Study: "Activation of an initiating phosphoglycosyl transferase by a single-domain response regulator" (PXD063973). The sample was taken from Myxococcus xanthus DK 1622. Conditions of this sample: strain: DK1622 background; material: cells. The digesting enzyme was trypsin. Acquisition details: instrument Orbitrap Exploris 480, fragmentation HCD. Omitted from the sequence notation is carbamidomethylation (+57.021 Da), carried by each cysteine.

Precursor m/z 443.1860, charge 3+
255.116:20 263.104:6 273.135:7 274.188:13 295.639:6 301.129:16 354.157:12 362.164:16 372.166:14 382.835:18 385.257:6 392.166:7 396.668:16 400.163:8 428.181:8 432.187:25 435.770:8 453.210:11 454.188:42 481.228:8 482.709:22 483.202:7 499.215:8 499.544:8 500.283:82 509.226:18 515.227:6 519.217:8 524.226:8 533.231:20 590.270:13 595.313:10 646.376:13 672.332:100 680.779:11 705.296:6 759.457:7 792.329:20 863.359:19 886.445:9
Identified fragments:
263.10 b2
295.64 y4++
396.67 y6++
432.19 y7++
453.21 y3
482.71 y8++
524.23 y9-H2O++
533.23 y9++
590.27 y4
705.30 y5
792.33 y6
863.36 y7
Peptide call: DFTTASDHYDR
How sure: 90%
Mods: none; Monoisotopic mass: 1326.5477 Da; Explained intensity: 26%; Source protein: DnaJ domain protein (MXAN_2049, Q1DAP5); Protein positions: 171-181; Taxon: Myxococcus xanthus; Measured neutral mass: 1326.536 Da; Stretches of unproven order: D1-F2, Y9-R11